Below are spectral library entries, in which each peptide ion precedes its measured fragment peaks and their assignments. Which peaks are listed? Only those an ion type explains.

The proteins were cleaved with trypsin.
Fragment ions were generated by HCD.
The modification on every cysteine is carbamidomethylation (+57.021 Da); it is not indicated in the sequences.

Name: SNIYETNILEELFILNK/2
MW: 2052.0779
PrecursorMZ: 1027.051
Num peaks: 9
202.083 100 b2
261.159 31 y2
315.167 45 b3
374.243 47 y3
487.316 20 y4
1118.649 54 y9
1345.776 18 y11
1446.845 28 y12
1738.952 24 y14
Match confidence: high